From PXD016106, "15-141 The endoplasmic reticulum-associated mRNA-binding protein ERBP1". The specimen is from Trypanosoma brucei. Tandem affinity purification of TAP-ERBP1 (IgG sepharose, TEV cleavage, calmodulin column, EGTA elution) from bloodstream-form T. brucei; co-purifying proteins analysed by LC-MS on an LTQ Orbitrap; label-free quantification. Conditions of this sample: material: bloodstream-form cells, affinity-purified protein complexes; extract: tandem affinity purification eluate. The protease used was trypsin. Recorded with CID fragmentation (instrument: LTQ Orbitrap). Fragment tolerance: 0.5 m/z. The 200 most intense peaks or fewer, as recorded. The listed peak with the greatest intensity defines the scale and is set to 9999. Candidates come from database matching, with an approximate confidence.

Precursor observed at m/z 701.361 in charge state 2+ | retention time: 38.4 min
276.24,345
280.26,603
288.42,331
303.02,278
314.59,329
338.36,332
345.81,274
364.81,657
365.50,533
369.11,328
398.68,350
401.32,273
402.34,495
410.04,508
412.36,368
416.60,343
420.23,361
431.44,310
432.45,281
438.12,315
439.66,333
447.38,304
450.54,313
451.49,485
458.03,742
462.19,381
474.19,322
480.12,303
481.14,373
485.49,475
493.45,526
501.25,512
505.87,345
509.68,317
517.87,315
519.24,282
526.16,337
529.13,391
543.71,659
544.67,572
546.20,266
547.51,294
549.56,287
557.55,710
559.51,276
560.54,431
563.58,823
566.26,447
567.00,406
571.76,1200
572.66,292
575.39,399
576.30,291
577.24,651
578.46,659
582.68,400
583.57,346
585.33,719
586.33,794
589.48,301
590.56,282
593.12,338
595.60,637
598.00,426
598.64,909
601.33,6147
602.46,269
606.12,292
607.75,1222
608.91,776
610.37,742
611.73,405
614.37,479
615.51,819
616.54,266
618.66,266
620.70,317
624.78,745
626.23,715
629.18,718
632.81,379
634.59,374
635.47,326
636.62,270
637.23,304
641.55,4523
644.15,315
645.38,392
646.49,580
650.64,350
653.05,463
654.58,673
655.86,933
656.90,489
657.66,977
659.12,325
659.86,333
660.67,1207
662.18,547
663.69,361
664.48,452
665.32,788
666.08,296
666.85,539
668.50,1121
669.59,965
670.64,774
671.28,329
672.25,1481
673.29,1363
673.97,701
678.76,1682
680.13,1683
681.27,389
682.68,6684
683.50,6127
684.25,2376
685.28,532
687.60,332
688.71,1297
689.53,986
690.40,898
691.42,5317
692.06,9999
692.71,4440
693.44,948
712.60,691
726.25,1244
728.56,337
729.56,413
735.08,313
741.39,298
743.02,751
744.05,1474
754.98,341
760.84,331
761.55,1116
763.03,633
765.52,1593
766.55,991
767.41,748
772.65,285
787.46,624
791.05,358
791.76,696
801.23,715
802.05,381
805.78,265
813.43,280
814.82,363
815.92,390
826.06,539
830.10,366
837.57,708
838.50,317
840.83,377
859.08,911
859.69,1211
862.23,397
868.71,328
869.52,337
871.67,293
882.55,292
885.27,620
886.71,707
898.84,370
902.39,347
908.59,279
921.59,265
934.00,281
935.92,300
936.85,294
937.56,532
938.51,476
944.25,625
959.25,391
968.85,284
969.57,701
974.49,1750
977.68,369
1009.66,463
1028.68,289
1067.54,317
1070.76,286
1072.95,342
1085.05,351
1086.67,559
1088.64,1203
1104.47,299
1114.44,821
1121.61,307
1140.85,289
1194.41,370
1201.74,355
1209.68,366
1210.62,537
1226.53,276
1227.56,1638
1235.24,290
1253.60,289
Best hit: SILNDM(ox)APQQLR, very strong
Elemental formula: C58H100N18O20S; Monoisotopic mass: 1400.7082 Da; Bond coverage: 7 of 11; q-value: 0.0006; Neutral mass: 1400.707 Da; Stretches of unproven order: S1-I2, M6-A7, P8-Q10
Assigned peaks: y2+ +LR (288.42), y5+ +PQQ (641.55), y7+ +M(ox)A (859.69), y8+ +D (974.49), y9+ +N (1088.64), y10+ +L (1201.74), y10++ (601.33), b7+ (761.55), b10+ +PQQ (1114.44), b11+ +L (1227.56), parent-H2O++ (692.06)